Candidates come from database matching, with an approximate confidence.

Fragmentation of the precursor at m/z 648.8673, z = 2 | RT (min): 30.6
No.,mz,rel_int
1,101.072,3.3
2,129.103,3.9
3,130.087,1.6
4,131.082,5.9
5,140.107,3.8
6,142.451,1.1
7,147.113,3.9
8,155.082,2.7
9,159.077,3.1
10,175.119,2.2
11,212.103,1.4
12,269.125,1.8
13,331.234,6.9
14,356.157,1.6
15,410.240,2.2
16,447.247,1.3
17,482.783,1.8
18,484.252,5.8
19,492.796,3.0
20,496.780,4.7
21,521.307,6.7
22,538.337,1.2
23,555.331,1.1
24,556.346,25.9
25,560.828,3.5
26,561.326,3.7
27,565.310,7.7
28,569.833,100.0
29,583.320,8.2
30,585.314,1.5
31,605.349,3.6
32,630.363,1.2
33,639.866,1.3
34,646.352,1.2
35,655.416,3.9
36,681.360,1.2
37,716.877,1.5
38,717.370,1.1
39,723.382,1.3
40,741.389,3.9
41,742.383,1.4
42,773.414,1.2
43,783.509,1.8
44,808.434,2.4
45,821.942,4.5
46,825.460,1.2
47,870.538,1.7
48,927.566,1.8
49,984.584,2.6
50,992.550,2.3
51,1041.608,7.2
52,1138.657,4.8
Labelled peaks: y1 = 147.113; y2 = 331.234; y4 = 556.346; y5 = 655.416; y6 = 783.509; y7 = 870.538; y8 = 927.566; y9 = 984.584; y9^2 = 492.796; y10 = 1041.608; y10^2 = 521.307; y11 = 1138.657; y11^2 = 569.833; y12^2 = 605.349; b2 = 159.077; b9 = 741.389; y1-H2O = 129.103; y1-NH3 = 130.087; y4-H2O = 538.337; y11-H2O^2 = 560.828; y11-NH3^2 = 561.326; b9-H2O = 723.382; a2 = 131.082; parent-H2O^2 = 639.866; internal PG = 155.082; internal PGG = 212.103; internal PGGG = 269.125; internal PGGGS = 356.157; internal PQK[Propionyl] = 410.240; internal PGGGSK = 484.252; immonium Q = 101.072
Candidate: SAPGGGSKVPQK[Propionyl]K 90%
Precursor mass error: +0.2 ppm

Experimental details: Derived from Homo sapiens. Recorded for this sample: strain: U2OS; material: cells (histone gel bands from total extract). Proteolytic enzyme: trypsin. Precursors were fragmented using HCD; instrument: Q Exactive HF.